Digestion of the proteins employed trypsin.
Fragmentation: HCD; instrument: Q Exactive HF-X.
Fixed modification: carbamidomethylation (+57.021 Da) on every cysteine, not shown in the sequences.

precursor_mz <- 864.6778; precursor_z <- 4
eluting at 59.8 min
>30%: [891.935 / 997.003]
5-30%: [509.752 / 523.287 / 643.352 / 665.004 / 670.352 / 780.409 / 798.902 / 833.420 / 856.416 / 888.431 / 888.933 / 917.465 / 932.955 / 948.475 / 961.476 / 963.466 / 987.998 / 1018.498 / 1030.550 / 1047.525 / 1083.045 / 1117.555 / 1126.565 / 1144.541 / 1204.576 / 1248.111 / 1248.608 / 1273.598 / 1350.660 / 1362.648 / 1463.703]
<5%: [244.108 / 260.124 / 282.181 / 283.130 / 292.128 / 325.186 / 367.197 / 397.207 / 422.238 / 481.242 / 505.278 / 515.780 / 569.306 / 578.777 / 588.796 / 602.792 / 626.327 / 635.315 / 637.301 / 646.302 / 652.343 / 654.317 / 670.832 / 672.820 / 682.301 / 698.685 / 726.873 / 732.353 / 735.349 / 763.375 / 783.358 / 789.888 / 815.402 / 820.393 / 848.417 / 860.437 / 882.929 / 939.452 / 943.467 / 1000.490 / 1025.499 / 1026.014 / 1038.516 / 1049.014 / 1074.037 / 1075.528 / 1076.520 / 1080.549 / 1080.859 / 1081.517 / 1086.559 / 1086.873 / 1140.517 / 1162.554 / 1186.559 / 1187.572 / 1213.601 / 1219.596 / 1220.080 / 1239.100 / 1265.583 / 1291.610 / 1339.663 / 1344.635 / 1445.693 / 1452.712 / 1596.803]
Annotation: 643.352: y6 | 780.409: y7 +H | 917.465: y8 +H | 1030.550: y9 +I | 515.780: y9++ | 1339.663: y12 +GHD | 726.873: y13++ +L | 1596.803: y15 +GS | 798.902: y15++ | 856.416: y16++ +N(deam) | 891.935: y17++ +A | 948.475: y18++ +I | 997.003: y19++ +P | 665.004: y19+++ | 1047.525: y20++ +T | 698.685: y20+++ | 1083.045: y21++ +A | 1126.565: y22++ +S | 1219.596: y23++ +W | 1248.111: y24++ +G | 367.197: b4 | 523.287: b6 +GV | 670.352: b7 +F | 833.420: b8 +Y | 961.476: b9 +Q | 1018.498: b10 +G | 1204.576: b11 +W | 1291.610: b12 +S | 1362.648: b13 +A | 1463.703: b14 +T | 626.327: y6-NH3 | 882.929: y17-H2O++ | 987.998: y19-H2O++ | 1038.516: y20-H2O++ | 1074.037: y21-H2O++ | 1117.555: y22-H2O++ | 1239.100: y24-H2O++ | 505.278: b6-H2O | 652.343: b7-H2O | 815.402: b8-H2O | 943.467: b9-H2O | 1000.490: b10-H2O | 1186.559: b11-H2O | 1273.598: b12-H2O | 1344.635: b13-H2O | 1445.693: b14-H2O | 244.108: int GW | 260.124: int SAT | 282.181: int PIA | 292.128: int YQ | 325.186: int PAGV | 397.207: int PIAN(deam) | 422.238: int PPAGV | 569.306: int PPAGVF | 635.315: int PAGVFY | 1187.572: b11-H2O iso1 | 1248.608: y24++ iso1
Best hit: TPPAGVFYQGWSATPIAN(deam)GSLGHDIHHPRGDAK - 85%; else PTPAGVFYQGWSATPIAN(deam)GSLGHDIHHPRGDAK - 10%
These differ by one swap of neighbours.
PTMs: deamidation on N18
Bonds covered: 20 of 32
Stretches of unproven order: T1-A4, G5-V6, G19-S20, G22-D24, P28-K33